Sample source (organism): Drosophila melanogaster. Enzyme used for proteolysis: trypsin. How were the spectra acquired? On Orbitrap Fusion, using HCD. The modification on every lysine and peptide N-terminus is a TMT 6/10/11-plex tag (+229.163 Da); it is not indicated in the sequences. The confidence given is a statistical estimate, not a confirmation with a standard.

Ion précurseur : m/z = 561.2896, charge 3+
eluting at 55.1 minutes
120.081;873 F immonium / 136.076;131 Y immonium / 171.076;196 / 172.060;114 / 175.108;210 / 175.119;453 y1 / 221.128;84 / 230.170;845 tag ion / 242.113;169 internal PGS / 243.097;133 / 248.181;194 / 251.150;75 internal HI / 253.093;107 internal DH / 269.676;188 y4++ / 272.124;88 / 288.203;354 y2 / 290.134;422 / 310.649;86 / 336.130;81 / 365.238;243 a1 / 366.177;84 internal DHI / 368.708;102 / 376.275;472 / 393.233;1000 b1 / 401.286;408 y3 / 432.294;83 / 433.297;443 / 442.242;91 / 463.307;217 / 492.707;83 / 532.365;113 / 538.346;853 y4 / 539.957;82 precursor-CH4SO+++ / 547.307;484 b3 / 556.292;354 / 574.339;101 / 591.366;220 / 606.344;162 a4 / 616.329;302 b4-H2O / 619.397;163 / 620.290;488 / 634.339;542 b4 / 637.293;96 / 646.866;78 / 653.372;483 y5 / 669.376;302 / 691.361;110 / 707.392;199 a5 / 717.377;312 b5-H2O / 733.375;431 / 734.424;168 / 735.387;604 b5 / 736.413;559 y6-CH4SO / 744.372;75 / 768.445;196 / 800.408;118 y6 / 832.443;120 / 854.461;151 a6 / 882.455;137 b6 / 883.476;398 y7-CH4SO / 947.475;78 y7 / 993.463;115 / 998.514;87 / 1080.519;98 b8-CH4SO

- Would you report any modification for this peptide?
  Yes, the peptide has oxidation on M7.

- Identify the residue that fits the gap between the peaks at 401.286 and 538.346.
  Here the gap is 137.060, a match for histidine (H) with its residue mass of 137.059.

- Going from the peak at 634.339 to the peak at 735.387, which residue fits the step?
  The gap is 101.048, which matches threonine (T), residue mass 101.048.

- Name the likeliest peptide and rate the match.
  YPGSTFM[Oxidation]DHILR
Estimated confidence: confident
Also possible: none

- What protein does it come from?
  ATP-citrate synthase (Q6AWP8), residues 704 to 715; it is shared, with other genes numbering 1.

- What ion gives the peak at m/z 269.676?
  m/z 269.676 is identified as y4++, representing the last 4 residues (HILR), charge 2+.